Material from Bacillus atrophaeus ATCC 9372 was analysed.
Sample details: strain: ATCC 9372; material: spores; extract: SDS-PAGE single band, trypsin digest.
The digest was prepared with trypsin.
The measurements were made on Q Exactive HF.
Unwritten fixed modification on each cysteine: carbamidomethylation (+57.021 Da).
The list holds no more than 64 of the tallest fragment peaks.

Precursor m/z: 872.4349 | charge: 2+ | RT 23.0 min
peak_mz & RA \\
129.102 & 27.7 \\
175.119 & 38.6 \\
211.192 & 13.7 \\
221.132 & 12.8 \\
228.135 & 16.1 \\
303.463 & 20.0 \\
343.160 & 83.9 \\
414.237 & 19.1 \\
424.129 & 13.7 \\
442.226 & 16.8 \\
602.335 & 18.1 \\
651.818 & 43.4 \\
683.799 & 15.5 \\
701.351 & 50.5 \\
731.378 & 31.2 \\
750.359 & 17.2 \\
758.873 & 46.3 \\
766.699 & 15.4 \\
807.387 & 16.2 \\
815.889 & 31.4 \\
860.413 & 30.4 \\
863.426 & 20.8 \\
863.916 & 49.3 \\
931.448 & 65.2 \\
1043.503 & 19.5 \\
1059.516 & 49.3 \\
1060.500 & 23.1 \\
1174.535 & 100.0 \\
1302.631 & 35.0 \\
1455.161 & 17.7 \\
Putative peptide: INDVKDQAEENANKR
Probability correct: 99%
Chemical formula: C70H118N24O28 | Mass error: +0.3 ppm | Bond coverage: 11 of 14 | Protein: ATP-dependent protease ATPase subunit HslU (hslU, A0ABM5LW89) | Position in protein: 118-132 | Taxon: Bacillus atrophaeus | Neutral mass: 1742.855 Da | Stretches of unproven order: N11-K14
Annotated peaks: 1174.54 y10, 343.16 b3, 931.45 y8, 701.35 y12^2, 1059.52 y9, 863.92 parent-17^2, 758.87 y13^2, 651.82 y11^2, 175.12 y1, 1302.63 y11, 815.89 y14^2, 731.38 y6, 860.41 y7, 863.43 parent-18^2, 602.34 y5, 750.36 y13-17^2, 442.23 b4, 807.39 y14-17^2, 228.14 b2